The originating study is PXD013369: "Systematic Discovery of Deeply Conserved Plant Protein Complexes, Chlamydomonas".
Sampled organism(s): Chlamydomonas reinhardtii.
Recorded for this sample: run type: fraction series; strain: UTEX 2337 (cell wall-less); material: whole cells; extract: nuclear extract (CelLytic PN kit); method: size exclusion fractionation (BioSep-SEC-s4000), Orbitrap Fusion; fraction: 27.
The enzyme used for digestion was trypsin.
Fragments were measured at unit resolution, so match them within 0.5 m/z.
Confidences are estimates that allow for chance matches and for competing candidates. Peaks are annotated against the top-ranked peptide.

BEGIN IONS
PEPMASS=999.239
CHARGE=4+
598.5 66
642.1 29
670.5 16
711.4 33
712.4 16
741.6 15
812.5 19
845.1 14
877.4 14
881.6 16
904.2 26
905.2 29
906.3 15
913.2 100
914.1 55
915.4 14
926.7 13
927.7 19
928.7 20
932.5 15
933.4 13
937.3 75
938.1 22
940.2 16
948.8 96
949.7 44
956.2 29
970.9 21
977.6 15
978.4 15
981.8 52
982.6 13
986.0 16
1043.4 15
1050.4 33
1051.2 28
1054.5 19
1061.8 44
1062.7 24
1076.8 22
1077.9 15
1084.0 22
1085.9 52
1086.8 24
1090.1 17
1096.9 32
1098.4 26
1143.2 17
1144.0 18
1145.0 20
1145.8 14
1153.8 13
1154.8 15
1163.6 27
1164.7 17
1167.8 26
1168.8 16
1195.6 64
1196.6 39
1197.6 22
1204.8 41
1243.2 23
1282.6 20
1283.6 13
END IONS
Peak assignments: 881.6 is y7, 1098.4 is y9, 1195.6 is y10, 598.5 is y10^2+, 1282.6 is y11, 913.2 is y17^2+, 948.8 is y18^2+, 1061.8 is y20^2+, 1096.9 is y21^2+, 670.5 is b7, 741.6 is b8, 812.5 is b9, 926.7 is b10, 1167.8 is b12, 937.3 is b19^2+, 1050.4 is b21^2+, 1085.9 is b22^2+, 1168.8 is b12 isotope, 1196.6 is y10 isotope, 1283.6 is y11 isotope
Matches:
#1 SGSLLVLAANQIGGQDYNALLAPFLGGASPGC(cam)GW(diox)ESQSR 35%
#2 none of these 65%